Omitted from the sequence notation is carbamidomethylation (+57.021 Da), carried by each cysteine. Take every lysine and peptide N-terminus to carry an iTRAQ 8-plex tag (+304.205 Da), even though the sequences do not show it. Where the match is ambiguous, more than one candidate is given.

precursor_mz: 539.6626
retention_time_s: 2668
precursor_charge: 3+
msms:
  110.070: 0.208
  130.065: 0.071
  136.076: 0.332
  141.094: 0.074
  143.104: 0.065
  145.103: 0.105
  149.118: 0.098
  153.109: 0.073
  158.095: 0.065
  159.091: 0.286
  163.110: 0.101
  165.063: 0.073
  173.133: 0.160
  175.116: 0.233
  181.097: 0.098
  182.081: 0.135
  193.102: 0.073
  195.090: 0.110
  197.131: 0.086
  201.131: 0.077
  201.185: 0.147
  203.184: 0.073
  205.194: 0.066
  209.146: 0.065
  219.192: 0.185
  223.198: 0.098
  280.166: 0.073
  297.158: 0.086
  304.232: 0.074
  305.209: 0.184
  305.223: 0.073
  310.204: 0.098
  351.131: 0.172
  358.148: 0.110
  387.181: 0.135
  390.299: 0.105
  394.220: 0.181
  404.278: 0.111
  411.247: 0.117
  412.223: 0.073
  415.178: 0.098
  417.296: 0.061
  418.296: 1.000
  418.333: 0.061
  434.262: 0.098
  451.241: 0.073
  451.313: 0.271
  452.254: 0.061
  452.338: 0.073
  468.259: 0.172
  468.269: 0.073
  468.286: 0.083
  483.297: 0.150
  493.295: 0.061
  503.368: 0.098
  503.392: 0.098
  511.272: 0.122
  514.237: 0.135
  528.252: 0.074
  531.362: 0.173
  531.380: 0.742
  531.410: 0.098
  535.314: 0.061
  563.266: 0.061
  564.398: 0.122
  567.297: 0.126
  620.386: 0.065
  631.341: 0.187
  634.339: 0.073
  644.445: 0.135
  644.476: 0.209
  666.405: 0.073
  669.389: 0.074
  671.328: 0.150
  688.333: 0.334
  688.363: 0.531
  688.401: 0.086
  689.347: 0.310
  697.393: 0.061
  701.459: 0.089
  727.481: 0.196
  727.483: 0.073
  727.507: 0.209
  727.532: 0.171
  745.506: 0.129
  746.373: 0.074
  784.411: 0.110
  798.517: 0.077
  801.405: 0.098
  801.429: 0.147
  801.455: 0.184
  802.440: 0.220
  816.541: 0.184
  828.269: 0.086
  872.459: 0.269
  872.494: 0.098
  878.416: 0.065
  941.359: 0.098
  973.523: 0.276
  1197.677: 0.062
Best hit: LLLTAIGYGHVR [high]
PTMs: only the fixed ones
Precursor error: -3.5 ppm
Intensity explained: 42%
Bond coverage: 10 of 11
Residues the ladder does not order: H10-V11
Ion assignments:
175.116	y1
411.247	y3
468.269	y4
631.341	y5
688.363	y6
801.429	y7
872.459	y8
973.523	y9
418.296	b1
531.380	b2
644.476	b3
745.506	b4
816.541	b5
158.095	y1-NH3
394.220	y3-NH3
451.241	y4-NH3
671.328	y6-NH3
784.411	y7-NH3
727.507	b4-H2O
390.299	a1
503.392	a2
358.148	int YGH
110.070	imm. H
136.076	imm. Y
305.209	tag ion

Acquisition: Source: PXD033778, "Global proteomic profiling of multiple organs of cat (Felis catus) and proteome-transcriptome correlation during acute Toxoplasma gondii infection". The sample originates from Felis catus. Sample conditions: time: 7 days post-infection. The peptides result from digestion with trypsin. Data acquired on TripleTOF 5600.